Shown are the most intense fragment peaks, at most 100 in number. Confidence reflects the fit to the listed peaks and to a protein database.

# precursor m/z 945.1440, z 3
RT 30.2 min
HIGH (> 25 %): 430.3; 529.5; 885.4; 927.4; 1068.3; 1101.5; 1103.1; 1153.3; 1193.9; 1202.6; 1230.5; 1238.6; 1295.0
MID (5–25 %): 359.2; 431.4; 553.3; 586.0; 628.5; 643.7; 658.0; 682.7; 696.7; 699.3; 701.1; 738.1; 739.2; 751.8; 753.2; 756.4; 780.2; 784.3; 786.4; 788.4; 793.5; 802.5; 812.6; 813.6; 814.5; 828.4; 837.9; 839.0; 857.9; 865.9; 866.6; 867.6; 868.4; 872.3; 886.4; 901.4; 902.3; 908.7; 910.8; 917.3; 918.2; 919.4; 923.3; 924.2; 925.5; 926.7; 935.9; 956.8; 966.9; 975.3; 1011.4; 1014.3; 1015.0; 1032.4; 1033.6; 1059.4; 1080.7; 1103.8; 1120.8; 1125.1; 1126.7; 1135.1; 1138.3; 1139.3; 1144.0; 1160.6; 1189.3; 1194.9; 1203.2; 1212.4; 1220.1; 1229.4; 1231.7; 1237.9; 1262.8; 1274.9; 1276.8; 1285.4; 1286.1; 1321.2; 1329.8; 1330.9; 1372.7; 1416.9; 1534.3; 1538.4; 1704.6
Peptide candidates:
1. KIGEGTISVM(ox)AGPC(cam)SVESEEQVVAIAR: very high, 99%
Modified residues: oxidation on M10 and carbamidomethylation on C14
Share of listed intensity explained: 50%
Bond coverage: 14 of 26
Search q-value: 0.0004
Order not fixed by the main ion series: K1-I7, V9-M10, P13-S15, S18-E20, A26-R27
What each peak is:
359.2  y3+
430.3  y4+
431.4  y4+ 13C
529.5  y5+
628.5  y6+
699.3  b7+
756.4  y7+
786.4  b8+
793.5  b16-H2O++
802.5  b16++
828.4  y15-H2O++
865.9  y16++
885.4  y8+ or b9+
901.4  y17++ or b18-H2O++
975.3  y18++ or b19++
1032.4  b10+
1068.3  y20++
1101.5  y10+
1144.0  b22-H2O++
1153.3  b22++
1160.6  b12+
1193.9  b23-H2O++ or b23-NH3++
1202.6  b23++
1230.5  y11+
1231.7  y11+ 13C
1237.9  b24++
1295.0  b25++
1321.2  b26-H2O++
1329.8  y12+
1330.9  y12+ 13C

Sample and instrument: The study covers Acetobacterium wieringae and Anaerotignum neopropionicum DSM 3847. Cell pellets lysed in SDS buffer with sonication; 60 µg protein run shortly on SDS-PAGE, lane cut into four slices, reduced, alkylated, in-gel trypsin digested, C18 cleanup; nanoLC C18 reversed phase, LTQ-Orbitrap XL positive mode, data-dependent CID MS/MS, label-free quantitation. Experimental condition: strain: Acetobacterium wieringae strain JM + Anaerotignum neopropionicum DSM 3847; material: cell pellet; treatment: carbon monoxide with 20 mM acetate; medium: basal medium with 1 mM formate, 0.1 g/L yeast extract, 20 mM acetate, CO/N2/CO2 (50:30:20) headspace; time: day 4; extract: SDS lysate, in-gel trypsin digest; fraction: gel slice 2. Cleavage enzyme: trypsin. Method used for fragmentation: CID. Low-resolution MS/MS; allow 0.5 m/z on fragment masses.